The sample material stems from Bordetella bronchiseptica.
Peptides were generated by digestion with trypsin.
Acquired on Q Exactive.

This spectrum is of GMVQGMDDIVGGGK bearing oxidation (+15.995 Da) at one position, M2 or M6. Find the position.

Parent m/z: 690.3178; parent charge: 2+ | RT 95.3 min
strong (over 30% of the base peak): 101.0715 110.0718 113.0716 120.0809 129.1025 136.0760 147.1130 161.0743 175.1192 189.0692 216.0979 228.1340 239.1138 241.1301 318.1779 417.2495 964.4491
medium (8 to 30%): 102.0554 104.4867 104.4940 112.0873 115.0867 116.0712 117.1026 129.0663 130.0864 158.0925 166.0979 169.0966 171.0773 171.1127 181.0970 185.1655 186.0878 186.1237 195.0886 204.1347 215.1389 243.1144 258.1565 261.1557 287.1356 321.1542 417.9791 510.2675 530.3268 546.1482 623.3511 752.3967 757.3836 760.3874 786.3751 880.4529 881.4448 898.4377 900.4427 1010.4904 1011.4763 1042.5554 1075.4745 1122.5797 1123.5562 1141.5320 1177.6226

The modification sits at M6, so the peptide is GMVQGM[+15.9949]DDIVGGGK. The fragment evidence, b2 at 189.0692 and y10 at 964.4491, agrees with M6 but not with M2.

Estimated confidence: 0.99
What each peak is:
- y1, 147.1130
- y2, 204.1347
- y3, 261.1557
- y4, 318.1779
- y5, 417.2495
- y6, 530.3268
- y8, 760.3874
- y10, 964.4491
- b2, 189.0692
- y1-H2O, 129.1025
- y1-NH3, 130.0864
- y2-H2O, 186.1237
- y10-CH4SO, 900.4427
- y11-NH3, 1075.4745
- a2, 161.0743
- Imm-Q, 101.0715